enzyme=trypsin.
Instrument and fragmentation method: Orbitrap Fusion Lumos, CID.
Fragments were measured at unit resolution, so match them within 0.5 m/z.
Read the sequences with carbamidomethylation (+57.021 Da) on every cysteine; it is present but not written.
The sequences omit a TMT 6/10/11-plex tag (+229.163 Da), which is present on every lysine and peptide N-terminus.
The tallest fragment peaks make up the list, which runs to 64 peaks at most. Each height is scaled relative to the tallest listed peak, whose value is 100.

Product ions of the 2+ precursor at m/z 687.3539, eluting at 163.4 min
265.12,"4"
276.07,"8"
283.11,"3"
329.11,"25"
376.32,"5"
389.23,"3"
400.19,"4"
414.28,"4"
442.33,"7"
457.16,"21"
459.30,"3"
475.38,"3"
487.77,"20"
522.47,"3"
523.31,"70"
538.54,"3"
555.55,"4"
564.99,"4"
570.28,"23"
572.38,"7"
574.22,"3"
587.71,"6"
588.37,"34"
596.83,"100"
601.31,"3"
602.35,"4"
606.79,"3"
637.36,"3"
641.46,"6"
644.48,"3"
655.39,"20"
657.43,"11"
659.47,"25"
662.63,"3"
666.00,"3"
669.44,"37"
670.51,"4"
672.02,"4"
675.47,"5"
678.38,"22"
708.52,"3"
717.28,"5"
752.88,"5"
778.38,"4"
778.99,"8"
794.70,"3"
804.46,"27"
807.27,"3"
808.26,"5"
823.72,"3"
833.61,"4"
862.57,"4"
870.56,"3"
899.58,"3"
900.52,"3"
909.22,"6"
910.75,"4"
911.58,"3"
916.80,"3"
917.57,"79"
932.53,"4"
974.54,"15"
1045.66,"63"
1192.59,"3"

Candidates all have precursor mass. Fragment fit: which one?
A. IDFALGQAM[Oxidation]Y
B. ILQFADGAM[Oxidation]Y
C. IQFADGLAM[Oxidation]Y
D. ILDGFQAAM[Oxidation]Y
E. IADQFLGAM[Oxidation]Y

E fits best. Series b and y, matched ions: 6 for A, 8 for B, 7 for C, 5 for D and 12 for E.

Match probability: 99%
Interpreted peaks: 329.11 (y2); 400.19 (y3); 414.28 (b2); 457.16 (y4); 570.28 (y5); 657.43 (b4); 678.38 (parent-18^2); 717.28 (y6); 804.46 (b5); 899.58 (b6-18); 900.52 (b6-17); 917.57 (b6); 974.54 (b7); 1045.66 (b8); 1192.59 (b9)